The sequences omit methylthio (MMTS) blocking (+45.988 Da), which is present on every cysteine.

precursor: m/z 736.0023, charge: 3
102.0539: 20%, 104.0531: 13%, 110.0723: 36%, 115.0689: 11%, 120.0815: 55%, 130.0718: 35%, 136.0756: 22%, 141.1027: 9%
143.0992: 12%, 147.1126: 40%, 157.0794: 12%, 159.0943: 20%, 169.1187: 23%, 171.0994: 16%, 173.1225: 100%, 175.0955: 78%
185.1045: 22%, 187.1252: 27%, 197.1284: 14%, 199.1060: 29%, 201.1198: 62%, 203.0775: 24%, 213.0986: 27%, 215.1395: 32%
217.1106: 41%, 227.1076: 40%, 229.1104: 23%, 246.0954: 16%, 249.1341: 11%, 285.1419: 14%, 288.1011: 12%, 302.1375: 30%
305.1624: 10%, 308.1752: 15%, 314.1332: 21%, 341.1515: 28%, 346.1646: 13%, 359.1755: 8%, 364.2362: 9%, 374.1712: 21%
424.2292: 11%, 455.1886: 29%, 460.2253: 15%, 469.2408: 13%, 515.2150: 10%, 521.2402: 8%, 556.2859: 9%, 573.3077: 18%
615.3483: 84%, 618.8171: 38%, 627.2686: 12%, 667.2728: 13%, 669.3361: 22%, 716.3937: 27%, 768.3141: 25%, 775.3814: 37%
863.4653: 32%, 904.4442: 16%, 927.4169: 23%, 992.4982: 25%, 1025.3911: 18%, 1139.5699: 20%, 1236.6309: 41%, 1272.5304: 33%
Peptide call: DSPENNPDTPFEFTPENKK (99%)
Modified residues: none
Theoretical neutral mass: 2204.9862 Da
Error: -0.5 ppm
Matched intensity: 34%
Cleavages seen: 9 of 18
What each peak is: 147.1126 y1 | 615.3483 y5 | 308.1752 y5++ | 716.3937 y6 | 863.4653 y7 | 992.4982 y8 | 1139.5699 y9 | 1236.6309 y10 | 618.8171 y10++ | 669.3361 y11++ | 775.3814 y13++ | 314.1332 int(SPE) | 374.1712 int(PFE) | 455.1886 int(PENN) | 469.2408 int(PENK) | 521.2402 int(PFEF) | 667.2728 int(PENNPD) | 102.0539 immonium E | 120.0815 immonium F

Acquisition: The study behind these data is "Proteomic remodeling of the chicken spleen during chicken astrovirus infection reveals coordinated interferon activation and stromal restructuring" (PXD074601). Organism: Gallus gallus. The study asks how chicken astrovirus infection, linked to white chick syndrome, changes the spleen proteome. Twenty-one-day-old specific-pathogen-free White Leghorn chickens were orally infected with the virus or given PBS, and spleens taken 4 days later were compared by label-free quantitative proteomics and integrated with earlier RNA-seq data. Experimental condition: strain: specific-pathogen-free White Leghorn; material: spleen; time: 4 days post-infection. Protease: trypsin. The instrument in this experiment was Q Exactive.